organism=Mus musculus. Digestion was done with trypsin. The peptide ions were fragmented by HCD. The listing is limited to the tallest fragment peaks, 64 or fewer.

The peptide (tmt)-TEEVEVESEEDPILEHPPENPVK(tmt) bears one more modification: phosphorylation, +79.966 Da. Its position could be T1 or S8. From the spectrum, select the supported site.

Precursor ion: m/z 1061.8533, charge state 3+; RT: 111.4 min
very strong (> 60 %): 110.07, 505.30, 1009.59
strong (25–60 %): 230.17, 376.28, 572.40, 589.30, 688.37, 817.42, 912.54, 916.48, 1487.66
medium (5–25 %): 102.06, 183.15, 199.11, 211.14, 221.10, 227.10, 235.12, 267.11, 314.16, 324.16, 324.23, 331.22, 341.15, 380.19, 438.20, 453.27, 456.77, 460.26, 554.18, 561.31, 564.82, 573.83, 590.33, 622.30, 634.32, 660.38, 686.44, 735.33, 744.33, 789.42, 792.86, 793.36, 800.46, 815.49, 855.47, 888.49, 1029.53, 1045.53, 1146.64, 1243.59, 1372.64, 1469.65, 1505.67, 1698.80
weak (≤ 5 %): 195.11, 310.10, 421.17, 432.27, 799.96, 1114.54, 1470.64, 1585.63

The evidence from b3 at 589.30, b5 at 817.42 and b6 at 916.48 fits S8 and not T1. The modified site is S8, giving (tmt)-TEEVEVES(ph)EEDPILEHPPENPVK(tmt).

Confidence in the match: 99%
Peak annotations: 1009.59 [y7]; 505.30 [y7++]; 110.07 [imm H]; 572.40 [y3]; 817.42 [b5]; 916.48 [b6]; 912.54 [y6]; 1487.66 [b11-H3PO4]; 376.28 [y1]; 589.30 [b3]; 230.17 [cleaved tag]; 688.37 [b4]; 183.15 [internal PI-CO]; 686.44 [y4]; 438.20 [internal PPEN]; 211.14 [internal PI]; 460.26 [b2]; 1045.53 [b7]; 341.15 [internal PEN]; 331.22 [b1]; 235.12 [internal HP]; 815.49 [y5]; 800.46 [y12++ 13C]; 456.77 [y6++]; 789.42 [a5]; 561.31 [a3]; 453.27 [internal PILE]; 102.06 [imm E]; 660.38 [a4]; 564.82 [y8-H2O++]; 573.83 [y8++]; 1372.64 [b10-H3PO4]; 1243.59 [b9-H3PO4]; 227.10 [internal PE]; 380.19 [internal LEH]; 590.33 [internal PILEH]; 1146.64 [y8]; 199.11 [internal PE-CO]; 324.16 [internal PPE]; 267.11 [internal EH]; 324.23 [internal PIL]; 634.32 [internal PPENPV]; 888.49 [a6]; 1585.63 [b11]; 799.96 [y12++]; 1114.54 [b8-H3PO4]; 432.27 [a2]; 195.11 [internal PP]